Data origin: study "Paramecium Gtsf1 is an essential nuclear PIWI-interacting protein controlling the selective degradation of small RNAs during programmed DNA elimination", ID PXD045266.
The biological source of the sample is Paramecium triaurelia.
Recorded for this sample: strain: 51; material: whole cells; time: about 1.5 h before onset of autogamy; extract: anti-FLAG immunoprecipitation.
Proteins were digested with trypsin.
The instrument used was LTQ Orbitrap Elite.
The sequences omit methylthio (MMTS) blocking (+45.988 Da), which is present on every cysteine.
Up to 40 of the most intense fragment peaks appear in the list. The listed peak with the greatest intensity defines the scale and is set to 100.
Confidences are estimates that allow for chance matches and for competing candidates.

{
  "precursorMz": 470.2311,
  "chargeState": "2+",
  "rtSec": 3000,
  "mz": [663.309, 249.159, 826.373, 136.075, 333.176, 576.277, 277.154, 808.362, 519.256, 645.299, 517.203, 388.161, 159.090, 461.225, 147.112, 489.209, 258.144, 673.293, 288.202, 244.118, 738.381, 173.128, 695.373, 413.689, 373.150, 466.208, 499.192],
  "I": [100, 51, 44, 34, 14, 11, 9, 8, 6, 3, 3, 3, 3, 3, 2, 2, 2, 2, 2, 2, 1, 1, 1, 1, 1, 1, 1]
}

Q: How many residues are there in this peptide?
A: It has 8 residues.

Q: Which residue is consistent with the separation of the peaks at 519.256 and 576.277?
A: Peak-to-peak difference 57.021; matches glycine (G), residue mass 57.021.

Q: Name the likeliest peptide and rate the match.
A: LYSGWGEK (prob. 99%)

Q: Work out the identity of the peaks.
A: [(147.11, "y1"), (333.18, "y3"), (519.26, "y4"), (576.28, "y5"), (663.31, "y6"), (826.37, "y7"), (413.69, "y7++"), (277.15, "b2"), (258.14, "y2-H2O"), (645.30, "y6-H2O"), (808.36, "y7-H2O"), (249.16, "a2"), (461.23, "parent-H2O++"), (373.15, "int(WGE)"), (388.16, "int(SGWG)"), (136.08, "immonium Y"), (159.09, "immonium W")]

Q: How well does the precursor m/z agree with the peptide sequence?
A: Referenced to the computed m/z of 470.2322, the error is -2.3 ppm.

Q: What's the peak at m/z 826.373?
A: For m/z 826.373, the assignment is y7: the last 7 residues (YSGWGEK), charge 1+.

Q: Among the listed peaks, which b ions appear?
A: b2.

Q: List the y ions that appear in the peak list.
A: y1, y3, y4, y5, y6 and y7.